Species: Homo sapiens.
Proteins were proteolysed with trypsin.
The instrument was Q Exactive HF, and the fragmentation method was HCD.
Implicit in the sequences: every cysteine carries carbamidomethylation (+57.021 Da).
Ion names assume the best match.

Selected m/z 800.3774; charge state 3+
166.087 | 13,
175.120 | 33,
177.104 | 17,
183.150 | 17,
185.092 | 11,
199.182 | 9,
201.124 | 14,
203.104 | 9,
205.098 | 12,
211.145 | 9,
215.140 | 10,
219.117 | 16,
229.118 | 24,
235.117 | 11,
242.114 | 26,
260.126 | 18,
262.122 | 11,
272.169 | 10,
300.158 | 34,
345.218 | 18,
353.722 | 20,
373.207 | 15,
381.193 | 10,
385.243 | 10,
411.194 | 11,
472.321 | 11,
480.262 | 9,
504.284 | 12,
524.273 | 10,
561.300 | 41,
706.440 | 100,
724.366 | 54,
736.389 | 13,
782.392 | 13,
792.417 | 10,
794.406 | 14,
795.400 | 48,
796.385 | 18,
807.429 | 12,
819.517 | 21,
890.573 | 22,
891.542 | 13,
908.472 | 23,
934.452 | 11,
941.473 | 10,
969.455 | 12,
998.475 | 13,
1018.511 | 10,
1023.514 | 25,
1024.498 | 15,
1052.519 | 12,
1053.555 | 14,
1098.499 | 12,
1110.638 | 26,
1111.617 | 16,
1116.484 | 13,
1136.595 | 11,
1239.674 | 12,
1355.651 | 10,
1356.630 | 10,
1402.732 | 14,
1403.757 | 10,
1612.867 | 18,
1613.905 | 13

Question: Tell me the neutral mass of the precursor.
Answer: Applying (m/z − 1.00728) × 3 yields 2398.110 Da.

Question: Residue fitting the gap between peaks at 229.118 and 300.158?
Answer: It works out to 71.040, which fits alanine (A) (residue mass 71.037).

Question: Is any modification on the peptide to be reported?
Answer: Yes, the peptide carries oxidation on M11.

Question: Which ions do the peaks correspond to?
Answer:
175.120: y1
201.124: a2
229.118: b2
300.158: b3
504.284: y4
561.300: y5
724.366: y6
795.400: y7
908.472: y8
1023.514: y9
1116.484: b10
1136.595: y10

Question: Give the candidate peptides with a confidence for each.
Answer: LDAITDEENDM[Oxidation]LDLAYGLTDR
Reliability: secure, 99%
Looks chimeric with: TTGIVM[Oxidation]DSGDGVTHTVPIYEGYALPHAILR [z=4] - b2 203.104, b3 260.126, b4 373.207, y6 706.440, y10 1110.638